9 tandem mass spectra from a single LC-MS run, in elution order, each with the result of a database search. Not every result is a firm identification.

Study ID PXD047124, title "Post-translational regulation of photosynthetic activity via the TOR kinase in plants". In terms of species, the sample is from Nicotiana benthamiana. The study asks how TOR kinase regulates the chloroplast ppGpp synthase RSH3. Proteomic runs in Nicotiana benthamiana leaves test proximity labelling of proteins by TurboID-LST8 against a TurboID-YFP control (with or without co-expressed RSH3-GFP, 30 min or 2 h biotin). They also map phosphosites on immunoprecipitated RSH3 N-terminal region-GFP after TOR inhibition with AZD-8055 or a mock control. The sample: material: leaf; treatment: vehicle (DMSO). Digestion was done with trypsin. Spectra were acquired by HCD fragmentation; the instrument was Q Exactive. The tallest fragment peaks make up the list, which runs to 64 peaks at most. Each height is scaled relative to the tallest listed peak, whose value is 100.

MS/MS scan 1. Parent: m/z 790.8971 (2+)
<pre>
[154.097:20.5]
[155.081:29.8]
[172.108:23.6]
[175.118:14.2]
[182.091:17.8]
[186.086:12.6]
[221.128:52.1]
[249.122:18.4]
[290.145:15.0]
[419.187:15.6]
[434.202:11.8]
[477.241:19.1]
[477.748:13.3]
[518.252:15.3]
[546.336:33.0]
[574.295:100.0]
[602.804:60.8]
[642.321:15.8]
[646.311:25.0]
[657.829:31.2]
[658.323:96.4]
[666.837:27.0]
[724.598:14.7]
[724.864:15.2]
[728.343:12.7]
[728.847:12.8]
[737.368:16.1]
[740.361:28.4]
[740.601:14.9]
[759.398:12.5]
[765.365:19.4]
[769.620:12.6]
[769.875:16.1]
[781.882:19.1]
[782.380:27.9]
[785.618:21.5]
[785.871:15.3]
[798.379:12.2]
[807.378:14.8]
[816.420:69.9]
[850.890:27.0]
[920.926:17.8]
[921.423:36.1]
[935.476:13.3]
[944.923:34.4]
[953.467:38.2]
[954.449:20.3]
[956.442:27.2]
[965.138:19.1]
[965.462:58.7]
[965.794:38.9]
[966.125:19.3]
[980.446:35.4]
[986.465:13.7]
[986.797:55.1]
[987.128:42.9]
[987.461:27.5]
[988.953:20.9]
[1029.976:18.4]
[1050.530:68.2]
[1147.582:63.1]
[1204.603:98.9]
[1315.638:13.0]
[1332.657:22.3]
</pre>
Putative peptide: TFQGPPHGIQVERD
Estimated probability: 99%
Next best: none
Calculated mass: 1579.7743 Da; Neutral mass: 1579.780 Da
Assigned peaks: 290.145 [y2 +RD]; 419.187 [y3 +E]; 518.252 [y4 +V]; 646.311 [y5 +Q]; 759.398 [y6 +I]; 816.420 [y7 +G]; 953.467 [y8 +H]; 477.241 [y8 2+]; 1050.530 [y9 +P]; 1147.582 [y10 +P]; 574.295 [y10 2+]; 1204.603 [y11 +G]; 602.804 [y11 2+]; 1332.657 [y12 +Q]; 666.837 [y12 2+]; 740.361 [y13 2+ +F]; 249.122 [b2 +TF]; 434.202 [b4 +QG]; 765.365 [b7 +PPH]; 935.476 [b9 +GI]; 1315.638 [y12-NH3]; 657.829 [y12-H2O 2+]; 658.323 [y12-NH3 2+]; 221.128 [a2]; 737.368 [a7]; 781.882 [prec-H2O 2+]; 782.380 [prec-NH3 2+]; 155.081 [internal GP]; 186.086 [internal QG]

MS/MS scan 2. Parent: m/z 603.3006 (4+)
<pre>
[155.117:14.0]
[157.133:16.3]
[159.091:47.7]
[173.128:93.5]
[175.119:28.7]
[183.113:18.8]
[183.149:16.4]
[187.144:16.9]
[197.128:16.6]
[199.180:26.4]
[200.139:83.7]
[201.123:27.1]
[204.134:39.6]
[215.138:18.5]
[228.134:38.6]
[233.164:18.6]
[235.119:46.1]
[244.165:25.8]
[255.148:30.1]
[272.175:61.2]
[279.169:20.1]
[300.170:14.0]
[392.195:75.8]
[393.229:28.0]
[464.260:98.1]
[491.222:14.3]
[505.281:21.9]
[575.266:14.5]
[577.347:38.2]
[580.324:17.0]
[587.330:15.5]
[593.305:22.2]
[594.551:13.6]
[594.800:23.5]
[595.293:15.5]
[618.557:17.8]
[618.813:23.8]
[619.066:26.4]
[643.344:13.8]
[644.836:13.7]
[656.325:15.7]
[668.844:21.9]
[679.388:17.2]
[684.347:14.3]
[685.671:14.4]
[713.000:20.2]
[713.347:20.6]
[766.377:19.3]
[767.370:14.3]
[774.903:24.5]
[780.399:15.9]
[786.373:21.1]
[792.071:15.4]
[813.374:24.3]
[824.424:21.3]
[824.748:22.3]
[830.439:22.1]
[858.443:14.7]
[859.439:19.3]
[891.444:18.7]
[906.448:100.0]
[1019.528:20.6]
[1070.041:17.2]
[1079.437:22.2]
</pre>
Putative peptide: LTYYTPEYQ[+0.9840]TKDTDILAAFR
Estimated probability: 55%
Next best: LTYYTPEYQTKDTDILAAFR selected as M+1 (15%)
The extra dalton could be deamidation or an isotope peak.
Neutral mass: 2409.173 Da
Assigned peaks (best match): 175.119 [y1 +R]; 393.229 [y3 +AF]; 464.260 [y4 +A]; 577.347 [y5 +L]; 766.377 [y19 3+]; 215.138 [b2 +LT]; 197.128 [b2-H2O]; 187.144 [a2]

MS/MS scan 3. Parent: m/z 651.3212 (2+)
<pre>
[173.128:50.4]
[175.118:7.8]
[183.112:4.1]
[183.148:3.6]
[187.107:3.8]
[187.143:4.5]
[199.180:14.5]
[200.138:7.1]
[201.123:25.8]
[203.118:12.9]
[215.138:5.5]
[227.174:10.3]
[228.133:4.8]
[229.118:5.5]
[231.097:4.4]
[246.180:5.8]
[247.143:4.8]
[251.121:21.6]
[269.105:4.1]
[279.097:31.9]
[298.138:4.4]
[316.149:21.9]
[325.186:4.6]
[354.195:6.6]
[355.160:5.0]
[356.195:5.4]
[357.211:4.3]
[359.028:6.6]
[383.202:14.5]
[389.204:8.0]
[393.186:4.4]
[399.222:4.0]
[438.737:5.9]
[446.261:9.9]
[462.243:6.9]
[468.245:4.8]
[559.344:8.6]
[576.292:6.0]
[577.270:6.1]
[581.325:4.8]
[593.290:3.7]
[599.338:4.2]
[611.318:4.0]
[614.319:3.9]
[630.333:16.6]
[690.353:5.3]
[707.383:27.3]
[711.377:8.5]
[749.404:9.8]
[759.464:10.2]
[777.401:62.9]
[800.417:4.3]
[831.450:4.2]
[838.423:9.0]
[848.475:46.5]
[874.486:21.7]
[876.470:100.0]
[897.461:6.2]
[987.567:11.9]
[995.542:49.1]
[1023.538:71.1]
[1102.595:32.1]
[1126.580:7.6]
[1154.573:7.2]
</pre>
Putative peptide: RPASAFFVFME
Estimated probability: 98%
Next best: none
Calculated mass: 1300.6274 Da; Neutral mass: 1300.628 Da
Assigned peaks: 279.097 [y2 +ME]; 630.333 [b6]; 777.401 [b7 +F]; 389.204 [b7 2+]; 876.470 [b8 +V]; 438.737 [b8 2+]; 1023.538 [b9 +F]; 1154.573 [b10 +M]; 749.404 [a7]; 848.475 [a8]; 995.542 [a9]; 1126.580 [a10]

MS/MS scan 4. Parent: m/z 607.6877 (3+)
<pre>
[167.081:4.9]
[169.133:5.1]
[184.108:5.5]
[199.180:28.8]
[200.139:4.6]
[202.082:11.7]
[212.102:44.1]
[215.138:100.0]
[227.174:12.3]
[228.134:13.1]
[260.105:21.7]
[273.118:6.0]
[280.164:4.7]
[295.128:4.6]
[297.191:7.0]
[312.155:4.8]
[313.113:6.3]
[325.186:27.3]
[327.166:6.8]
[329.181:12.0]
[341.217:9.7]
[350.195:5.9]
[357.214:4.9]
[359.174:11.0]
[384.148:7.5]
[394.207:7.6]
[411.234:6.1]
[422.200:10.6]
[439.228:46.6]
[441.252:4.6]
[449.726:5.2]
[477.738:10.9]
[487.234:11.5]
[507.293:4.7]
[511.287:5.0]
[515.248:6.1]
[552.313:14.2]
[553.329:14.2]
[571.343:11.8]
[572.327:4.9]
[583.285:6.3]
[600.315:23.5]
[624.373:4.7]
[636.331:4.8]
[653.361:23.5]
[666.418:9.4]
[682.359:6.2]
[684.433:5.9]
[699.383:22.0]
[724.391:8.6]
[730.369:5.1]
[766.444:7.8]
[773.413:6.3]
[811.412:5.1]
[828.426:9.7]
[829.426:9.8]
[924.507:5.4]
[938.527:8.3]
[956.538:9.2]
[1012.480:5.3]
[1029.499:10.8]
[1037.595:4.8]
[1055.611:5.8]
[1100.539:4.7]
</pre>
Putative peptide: LLSGVTIASGGVLPNINPV
Estimated probability: 90%
Next best: none
Calculated mass: 1820.0407 Da; Neutral mass: 1820.041 Da
Assigned peaks: 215.138 [y2 +PV]; 329.181 [y3 +N]; 653.361 [y6 +PNI]; 766.444 [y7 +L]; 227.174 [b2 +LL]; 571.343 [b6]; 684.433 [b7 +I]; 956.538 [b11]; 1055.611 [b12 +V]; 312.155 [y3-NH3]; 636.331 [y6-NH3]; 553.329 [b6-H2O]; 666.418 [b7-H2O]; 938.527 [b11-H2O]; 1037.595 [b12-H2O]; 199.180 [a2]; 202.082 [internal SGG]; 273.118 [internal ASGG]; 325.186 [internal LPN]; 357.214 [internal LSGV]; 439.228 [internal PNIN]

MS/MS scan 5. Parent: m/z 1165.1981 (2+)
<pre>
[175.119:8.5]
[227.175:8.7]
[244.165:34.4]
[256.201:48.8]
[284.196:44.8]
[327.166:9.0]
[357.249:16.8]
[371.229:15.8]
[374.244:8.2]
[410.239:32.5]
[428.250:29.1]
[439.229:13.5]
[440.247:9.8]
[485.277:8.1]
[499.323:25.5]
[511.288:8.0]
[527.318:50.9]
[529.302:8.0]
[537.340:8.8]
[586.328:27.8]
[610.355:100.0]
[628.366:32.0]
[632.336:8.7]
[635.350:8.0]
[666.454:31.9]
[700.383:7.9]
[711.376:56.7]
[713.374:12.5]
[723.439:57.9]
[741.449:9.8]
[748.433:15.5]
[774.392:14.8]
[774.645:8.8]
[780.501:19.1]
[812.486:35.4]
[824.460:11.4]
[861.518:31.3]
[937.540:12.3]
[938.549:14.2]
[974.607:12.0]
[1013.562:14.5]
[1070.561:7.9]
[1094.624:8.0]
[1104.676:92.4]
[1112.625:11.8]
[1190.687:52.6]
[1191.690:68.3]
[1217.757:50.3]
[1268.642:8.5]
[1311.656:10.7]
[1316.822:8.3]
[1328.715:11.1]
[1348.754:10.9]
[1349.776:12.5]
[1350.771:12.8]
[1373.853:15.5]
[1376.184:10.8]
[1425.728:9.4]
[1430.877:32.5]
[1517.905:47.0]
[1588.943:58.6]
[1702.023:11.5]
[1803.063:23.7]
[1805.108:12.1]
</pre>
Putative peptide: [+57.0215]-LLSGVTIASGGVLPNINPVLLPK
Estimated probability: 75%
Next best: none
Neutral mass: 2328.382 Da
Assigned peaks: 244.165 [y2 +PK]; 357.249 [y3 +L]; 666.454 [y6 +PVL]; 780.501 [y7 +N]; 1104.676 [y10 +PNI]; 1217.757 [y11 +L]; 1316.822 [y12 +V]; 1373.853 [y13 +G]; 1430.877 [y14 +G]; 1517.905 [y15 +S]; 1588.943 [y16 +A]; 1702.023 [y17 +I]; 1803.063 [y18 +T]; 284.196 [b2 +[+57.0215]-LL]; 371.229 [b3 +S]; 428.250 [b4 +G]; 527.318 [b5 +V]; 628.366 [b6 +T]; 741.449 [b7 +I]; 812.486 [b8 +A]; 1013.562 [b11 +SGG]; 1112.625 [b12 +V]; 410.239 [b4-H2O]; 610.355 [b6-H2O]; 723.439 [b7-H2O]; 1094.624 [b12-H2O]; 256.201 [a2]; 499.323 [a5]; 227.175 [internal LL]; 439.229 [internal PNIN]; 635.350 [internal PNINPV]

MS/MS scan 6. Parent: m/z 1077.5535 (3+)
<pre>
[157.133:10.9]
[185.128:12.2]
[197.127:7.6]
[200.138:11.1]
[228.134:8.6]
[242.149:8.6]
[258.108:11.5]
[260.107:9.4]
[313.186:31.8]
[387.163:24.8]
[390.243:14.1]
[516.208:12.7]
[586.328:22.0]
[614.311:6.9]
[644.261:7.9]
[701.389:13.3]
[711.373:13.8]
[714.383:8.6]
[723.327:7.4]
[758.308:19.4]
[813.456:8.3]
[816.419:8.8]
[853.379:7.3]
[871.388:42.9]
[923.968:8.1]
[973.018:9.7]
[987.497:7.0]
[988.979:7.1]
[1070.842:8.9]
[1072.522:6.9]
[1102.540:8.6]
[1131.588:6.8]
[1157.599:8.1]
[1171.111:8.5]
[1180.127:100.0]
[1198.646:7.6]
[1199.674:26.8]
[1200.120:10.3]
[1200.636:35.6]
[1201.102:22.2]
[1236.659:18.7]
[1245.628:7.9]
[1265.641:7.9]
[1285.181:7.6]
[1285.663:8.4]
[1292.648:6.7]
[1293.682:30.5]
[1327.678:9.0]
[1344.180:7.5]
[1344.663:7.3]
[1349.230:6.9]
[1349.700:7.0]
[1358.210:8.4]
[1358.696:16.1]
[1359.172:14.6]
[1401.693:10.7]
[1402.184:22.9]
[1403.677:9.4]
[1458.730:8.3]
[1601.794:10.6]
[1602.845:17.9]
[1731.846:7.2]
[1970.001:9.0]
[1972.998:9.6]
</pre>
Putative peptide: ALQISMNAPVMVELEGETDPLEIAMKELR selected as M+3
Estimated probability: 80%
Next best: none
Neutral mass: 3229.639 Da (M+3 peak)
Assigned peaks: 1199.674 [y10]; 1601.794 [y14]; 1972.998 [y17 +ELE]; 1200.120 [y21 2+]; 1292.648 [y23 2+ +NA]; 1401.693 [y25 2+ +SM]; 185.128 [b2 +AL]; 313.186 [b3 +Q]; 157.133 [a2]; 1402.184 [y25 2+ M+1]

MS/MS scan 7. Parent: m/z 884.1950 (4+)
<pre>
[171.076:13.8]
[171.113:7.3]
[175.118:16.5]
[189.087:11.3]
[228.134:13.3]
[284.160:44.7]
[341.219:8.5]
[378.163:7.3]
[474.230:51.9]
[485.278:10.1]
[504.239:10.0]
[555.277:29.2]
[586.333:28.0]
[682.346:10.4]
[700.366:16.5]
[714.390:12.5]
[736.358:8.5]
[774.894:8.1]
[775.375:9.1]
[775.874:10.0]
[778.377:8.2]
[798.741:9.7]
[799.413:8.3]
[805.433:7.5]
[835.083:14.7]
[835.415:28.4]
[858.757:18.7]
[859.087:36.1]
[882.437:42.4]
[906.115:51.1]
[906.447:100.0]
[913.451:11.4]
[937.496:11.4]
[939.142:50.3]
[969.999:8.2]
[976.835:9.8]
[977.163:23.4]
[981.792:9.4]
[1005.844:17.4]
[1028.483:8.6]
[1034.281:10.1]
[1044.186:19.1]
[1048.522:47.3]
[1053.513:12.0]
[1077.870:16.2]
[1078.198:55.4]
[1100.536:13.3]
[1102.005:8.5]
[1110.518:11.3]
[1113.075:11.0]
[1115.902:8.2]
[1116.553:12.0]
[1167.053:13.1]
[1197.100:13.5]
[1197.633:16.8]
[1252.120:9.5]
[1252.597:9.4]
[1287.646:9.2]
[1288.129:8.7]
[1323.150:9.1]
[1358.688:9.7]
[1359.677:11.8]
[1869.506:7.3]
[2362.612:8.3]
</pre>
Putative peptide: STLTDSLVAAAGIIAQEVAGDVRMTDTRADEAER selected as M+1
Estimated probability: 99%
Next best: none
Calculated mass: 3531.7475 Da; Neutral mass: 3532.751 Da (M+1 peak)
Assigned peaks: 175.118 [y1 +R]; 504.239 [y4 +EAE]; 474.230 [y8 2+]; 775.375 [y13 2+]; 1110.518 [y20 2+]; 1167.053 [y21 2+ +I]; 778.377 [y21 3+]; 1252.120 [y23 2+ +GI]; 835.083 [y23 3+]; 1287.646 [y24 2+ +A]; 858.757 [y24 3+]; 1323.150 [y25 2+ +A]; 882.437 [y25 3+]; 906.115 [y26 3+ +A]; 939.142 [y27 3+ +V]; 976.835 [y28 3+ +L]; 1005.844 [y29 3+ +S]; 1044.186 [y30 3+ +D]; 1077.870 [y31 3+ +T]; 189.087 [b2 +ST]; 1053.513 [b31 3+]; 1102.005 [y20-NH3 2+]; 171.076 [b2-H2O]; 284.160 [b3-H2O]; 799.413 [b8-H2O]; 171.113 [internal VA]; 228.134 [internal VAG]; 775.874 [y13 2+ M+1]; 835.415 [y23 3+ M+1]; 859.087 [y24 3+ M+1]; 906.447 [y26 3+ M+1]; 977.163 [y28 3+ M+1]; 1078.198 [y31 3+ M+1]

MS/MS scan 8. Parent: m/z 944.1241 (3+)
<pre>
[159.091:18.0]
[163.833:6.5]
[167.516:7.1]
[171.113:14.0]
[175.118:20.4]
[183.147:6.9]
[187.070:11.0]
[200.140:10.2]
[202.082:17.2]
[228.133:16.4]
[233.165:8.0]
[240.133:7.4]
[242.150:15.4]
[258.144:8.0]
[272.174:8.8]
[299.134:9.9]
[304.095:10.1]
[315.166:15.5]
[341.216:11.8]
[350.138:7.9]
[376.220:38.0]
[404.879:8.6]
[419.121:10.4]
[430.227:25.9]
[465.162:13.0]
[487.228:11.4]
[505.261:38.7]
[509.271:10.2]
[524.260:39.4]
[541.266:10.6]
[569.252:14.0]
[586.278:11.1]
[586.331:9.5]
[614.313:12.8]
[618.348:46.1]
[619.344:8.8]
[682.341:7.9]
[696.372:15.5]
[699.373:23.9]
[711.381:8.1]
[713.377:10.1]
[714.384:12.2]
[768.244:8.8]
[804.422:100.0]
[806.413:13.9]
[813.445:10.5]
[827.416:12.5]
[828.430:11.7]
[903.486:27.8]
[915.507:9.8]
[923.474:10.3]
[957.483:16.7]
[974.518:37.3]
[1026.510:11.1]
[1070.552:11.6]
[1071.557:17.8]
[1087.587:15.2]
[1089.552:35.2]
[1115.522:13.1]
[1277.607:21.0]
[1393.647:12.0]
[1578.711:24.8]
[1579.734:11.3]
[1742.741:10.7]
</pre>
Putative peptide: NSLGDVIQFLYGEDGMDAVWIETQK selected as M+2
Estimated probability: 99%
Next best: none
Calculated mass: 2827.3375 Da; Neutral mass: 2829.350 Da (M+2 peak)
Assigned peaks: 376.220 [y3 +TQK]; 505.261 [y4 +E]; 618.348 [y5 +I]; 804.422 [y6 +W]; 903.486 [y7 +V]; 974.518 [y8 +A]; 1089.552 [y9 +D]; 1277.607 [y11 +GM]; 1578.711 [y14 +GED]; 202.082 [b2 +NS]; 315.166 [b3 +L]; 586.278 [b6 +GDV]; 699.373 [b7 +I]; 827.416 [b8 +Q]; 1087.587 [b10 +FL]; 258.144 [y2-NH3]; 1071.557 [y9-H2O]; 569.252 [b6-NH3]; 682.341 [b7-NH3]; 957.483 [b9-NH3]; 1070.552 [b10-NH3]; 171.113 [internal LG]; 187.070 [internal GE]; 242.150 [internal IQ]; 304.095 [internal DGM]; 341.216 [internal VIQ]; 419.121 [internal DGMD]; 465.162 [internal YGED]; 159.091 [imm(W)]

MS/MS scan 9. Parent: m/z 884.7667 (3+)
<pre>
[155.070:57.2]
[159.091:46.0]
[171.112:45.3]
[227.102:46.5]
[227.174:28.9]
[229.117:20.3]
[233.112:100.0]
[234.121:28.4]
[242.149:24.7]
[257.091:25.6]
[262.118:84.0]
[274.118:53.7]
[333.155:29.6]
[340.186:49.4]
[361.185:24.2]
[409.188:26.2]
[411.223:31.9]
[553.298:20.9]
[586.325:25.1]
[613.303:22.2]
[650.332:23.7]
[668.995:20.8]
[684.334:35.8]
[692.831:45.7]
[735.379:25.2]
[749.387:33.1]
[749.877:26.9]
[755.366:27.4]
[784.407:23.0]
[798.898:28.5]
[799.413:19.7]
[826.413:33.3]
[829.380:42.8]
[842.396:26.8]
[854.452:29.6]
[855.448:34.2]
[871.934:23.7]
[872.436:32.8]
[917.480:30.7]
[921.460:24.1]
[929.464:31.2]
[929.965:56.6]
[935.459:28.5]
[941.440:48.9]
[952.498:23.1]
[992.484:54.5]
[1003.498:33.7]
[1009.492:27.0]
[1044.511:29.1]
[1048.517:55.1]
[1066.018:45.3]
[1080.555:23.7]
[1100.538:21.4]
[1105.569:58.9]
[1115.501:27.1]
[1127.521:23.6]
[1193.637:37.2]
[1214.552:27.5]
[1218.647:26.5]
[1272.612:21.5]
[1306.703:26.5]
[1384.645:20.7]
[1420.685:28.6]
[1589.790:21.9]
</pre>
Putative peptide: WSPELAAAC[+57.0215]EVWKEIVFNFAAVD
Estimated probability: 99%
Next best: none
Calculated mass: 2651.2730 Da; Neutral mass: 2651.278 Da
Assigned peaks: 233.112 [y2 +VD]; 274.118 [b2 +WS]; 613.303 [b5 +PEL]; 684.334 [b6 +A]; 755.366 [b7 +A]; 826.413 [b8 +A]; 1115.501 [b10 +C[+57.0215]E]; 1214.552 [b11 +V]; 829.380 [b14 2+ +WKE]; 935.459 [b16 2+ +IV]; 1066.018 [b18 2+ +FN]; 242.149 [internal AAV]; 333.155 [internal NFA]; 340.186 [internal PEL]; 361.185 [internal VFN]; 409.188 [internal FNF]; 411.223 [internal PELA]; 553.298 [internal PELAAA]; 159.091 [imm(W)]